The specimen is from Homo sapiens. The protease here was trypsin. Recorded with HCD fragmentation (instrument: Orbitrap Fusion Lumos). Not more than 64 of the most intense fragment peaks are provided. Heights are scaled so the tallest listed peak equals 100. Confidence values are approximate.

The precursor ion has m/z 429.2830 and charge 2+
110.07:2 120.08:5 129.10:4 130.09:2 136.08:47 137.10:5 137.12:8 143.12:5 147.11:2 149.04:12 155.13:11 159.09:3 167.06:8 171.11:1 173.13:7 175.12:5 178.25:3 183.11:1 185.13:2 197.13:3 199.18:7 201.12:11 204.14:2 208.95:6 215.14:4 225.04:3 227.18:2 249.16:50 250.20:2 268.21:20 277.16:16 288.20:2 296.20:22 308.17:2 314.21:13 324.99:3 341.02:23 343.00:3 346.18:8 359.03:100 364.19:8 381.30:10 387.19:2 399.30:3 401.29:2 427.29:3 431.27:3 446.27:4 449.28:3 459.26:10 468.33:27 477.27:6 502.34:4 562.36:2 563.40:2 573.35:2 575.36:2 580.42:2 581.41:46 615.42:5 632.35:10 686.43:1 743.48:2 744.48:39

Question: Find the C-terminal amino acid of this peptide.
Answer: Lysine (K)

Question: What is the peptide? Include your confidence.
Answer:
- IYISLLK[Label:13C(6)15N(2)], firm

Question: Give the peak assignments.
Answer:
| m/z | ion |
|---|---|
| 136.08 | imm Y |
| 137.12 | y1-H2O+ |
| 155.13 | y1+ |
| 173.13 | IS-CO internal |
| 183.11 | IS-H2O internal |
| 199.18 | LL-CO internal |
| 201.12 | IS internal |
| 227.18 | LL internal |
| 249.16 | a2+ |
| 250.20 | y2-H2O+ |
| 268.21 | y2+ |
| 277.16 | b2+ |
| 296.20 | ISL-H2O internal |
| 314.21 | ISL internal |
| 346.18 | YIS-H2O internal |
| 364.19 | YIS internal |
| 381.30 | y3+ |
| 427.29 | ISLL internal |
| 449.28 | a4+ |
| 459.26 | b4-H2O+ |
| 468.33 | y4+ |
| 477.27 | b4+ |
| 563.40 | y5-H2O+ |
| 581.41 | y5+ |
| 744.48 | y6+ |